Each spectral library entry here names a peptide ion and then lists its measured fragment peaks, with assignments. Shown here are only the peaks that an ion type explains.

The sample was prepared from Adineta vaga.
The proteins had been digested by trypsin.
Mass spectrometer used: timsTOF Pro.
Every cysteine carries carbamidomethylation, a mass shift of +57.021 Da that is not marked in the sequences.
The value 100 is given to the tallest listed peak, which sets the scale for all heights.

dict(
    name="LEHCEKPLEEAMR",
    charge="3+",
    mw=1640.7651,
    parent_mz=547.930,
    ions=[(377.197,18.71,"y3"),(380.192,18.59,"b3"),(427.137,8.38,"internal-EHC"),(506.241,19.46,"y4"),(555.234,9.33,"internal-HCEK"),(556.181,5.55,"internal-EHCE"),(635.280,65.10,"y5"),(748.364,32.20,"y6"),(797.361,7.80,"b6"),(845.417,89.35,"y7"),(894.406,7.59,"b7"),(973.511,9.60,"y8"),(1007.510,7.60,"b8"),(1262.587,26.55,"y10"),(1399.647,100.00,"y11"),(1510.679,11.10,"y12-H2O"),(1528.696,31.81,"y12")]
)
Confidence in the match: 0.99

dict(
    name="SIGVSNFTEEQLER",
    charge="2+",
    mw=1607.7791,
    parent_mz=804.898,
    ions=[(258.144,14.97,"b3"),(329.220,23.60,"a4"),(357.215,10.06,"b4"),(417.246,8.54,"y3"),(541.265,9.50,"b6-NH3"),(545.306,12.60,"y4"),(674.349,24.00,"y5"),(695.828,14.75,"y12-H2O(2+)"),(904.438,75.93,"y7"),(1051.506,35.08,"y8"),(1165.548,27.47,"y9"),(1235.560,8.14,"y10-NH3"),(1252.582,67.58,"y10"),(1390.648,21.66,"y12-H2O"),(1408.670,18.86,"y12"),(1608.790,100.00,"precursor")]
)
Confidence in the match: 0.99

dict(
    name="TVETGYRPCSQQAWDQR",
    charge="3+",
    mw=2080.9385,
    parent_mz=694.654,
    ions=[(303.180,5.77,"y2"),(330.168,7.83,"b3"),(604.287,4.36,"y4"),(638.286,2.93,"y10(2+)"),(640.290,2.29,"b11(2+)"),(803.381,4.96,"y6"),(807.399,2.36,"b7"),(867.902,2.84,"y14-H2O(2+)"),(1431.644,5.55,"y11"),(1651.738,19.90,"y13"),(1752.788,37.48,"y14"),(1863.817,14.31,"y15-H2O"),(1881.830,100.00,"y15")]
)
Confidence in the match: 0.99

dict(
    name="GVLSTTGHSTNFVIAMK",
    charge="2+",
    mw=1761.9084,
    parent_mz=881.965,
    ions=[(270.181,1.02,"b3"),(278.154,1.13,"y2"),(349.191,2.52,"y3"),(440.256,1.16,"b5-H2O"),(462.276,3.01,"y4"),(541.296,1.01,"b6-H2O"),(601.797,5.28,"b12(2+)"),(651.332,3.50,"b13(2+)"),(725.394,3.40,"a8"),(753.386,4.28,"b8"),(840.423,2.31,"b9"),(1010.534,2.48,"y9"),(1055.508,2.09,"b11"),(1147.596,1.91,"y10"),(1202.570,2.43,"b12"),(1204.620,3.73,"y11"),(1301.657,1.23,"b13"),(1305.664,1.03,"y12"),(1306.668,1.04,"y12+i"),(1406.710,4.78,"y13"),(1414.742,2.98,"b14"),(1493.741,5.94,"y14"),(1606.827,8.42,"y15"),(1762.914,100.00,"precursor")]
)
Confidence in the match: 0.99